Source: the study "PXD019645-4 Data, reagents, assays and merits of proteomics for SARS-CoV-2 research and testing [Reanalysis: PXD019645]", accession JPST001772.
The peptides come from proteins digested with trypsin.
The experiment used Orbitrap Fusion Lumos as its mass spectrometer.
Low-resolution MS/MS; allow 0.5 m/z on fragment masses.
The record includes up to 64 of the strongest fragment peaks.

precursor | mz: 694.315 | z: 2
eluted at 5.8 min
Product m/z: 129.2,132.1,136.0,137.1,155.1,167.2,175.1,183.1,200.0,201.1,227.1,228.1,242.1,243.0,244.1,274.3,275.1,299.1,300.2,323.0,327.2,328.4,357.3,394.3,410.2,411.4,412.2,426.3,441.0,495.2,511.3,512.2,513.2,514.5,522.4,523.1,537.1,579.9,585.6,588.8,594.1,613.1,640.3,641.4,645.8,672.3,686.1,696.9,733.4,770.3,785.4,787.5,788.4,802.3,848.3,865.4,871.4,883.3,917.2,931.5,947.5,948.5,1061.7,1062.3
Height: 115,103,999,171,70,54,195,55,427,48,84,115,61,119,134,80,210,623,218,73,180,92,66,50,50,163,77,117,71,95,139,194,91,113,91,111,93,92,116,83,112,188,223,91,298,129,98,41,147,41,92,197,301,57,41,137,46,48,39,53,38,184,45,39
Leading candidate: YYNC(cam)FQTHVR [0.99]
Modified residues: carbamidomethylation on C4; Chemical formula: C62H86N18O17S; Monoisotopic mass: 1386.6139 Da; Intensity explained: 27%; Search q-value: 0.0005; Neutral mass: 1386.615 Da
Peak annotations:
- 175.1: y1
- 274.3: y2
- 299.1: a2
- 327.2: b2
- 411.4: y3
- 495.2: y4-NH3
- 512.2: y4
- 613.1: y9++
- 640.3: y5
- 641.4: y5 iso1
- 787.5: y6
- 848.3: a6
- 947.5: y7
- 1061.7: y8